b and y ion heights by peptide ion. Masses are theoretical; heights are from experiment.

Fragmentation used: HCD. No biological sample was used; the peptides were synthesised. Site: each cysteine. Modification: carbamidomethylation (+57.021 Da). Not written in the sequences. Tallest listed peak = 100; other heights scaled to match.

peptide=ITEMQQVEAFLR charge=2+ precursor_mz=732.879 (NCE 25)
(175.119,38) = y1
(215.139,33) = b2
(288.203,40) = y2
(344.182,38) = b3
(435.271,26) = y3
(475.222,13) = b4
(495.772,11) = y8^2
(506.309,42) = y4
(561.292,14) = y9^2
(603.281,25) = b5
(625.814,23) = y10^2
(635.351,89) = y5
(676.337,42) = y11^2
(731.339,16) = b6
(734.420,73) = y6
(830.408,20) = b7
(862.478,100) = y7
(990.537,93) = y8
(1030.487,5) = b9
(1121.577,65) = y9
(1177.556,5) = b10
(1250.620,62) = y10
(1351.667,21) = y11

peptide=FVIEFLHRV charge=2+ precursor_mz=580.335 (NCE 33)
(247.144,50) = b2
(274.187,9) = y2
(336.203,4) = y5^2
(360.228,5) = b3
(400.724,4) = y6^2
(411.246,18) = y3
(457.266,16) = y7^2
(489.271,3) = b4
(506.801,6) = y8^2
(521.795,1) = b8^2
(524.330,21) = y4
(671.399,52) = y5
(800.441,74) = y6
(913.525,100) = y7
(1012.594,7) = y8

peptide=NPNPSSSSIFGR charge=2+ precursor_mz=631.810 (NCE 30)
(175.119,2) = y1
(212.103,41) = b2
(232.140,5) = y2
(326.146,11) = b3
(379.209,8) = y3
(469.241,19) = y9^2
(492.293,5) = y4
(526.262,4) = y10^2
(574.788,12) = y11^2
(579.325,7) = y5
(666.357,10) = y6
(753.389,11) = y7
(840.421,13) = y8
(937.474,100) = y9
(1051.517,13) = y10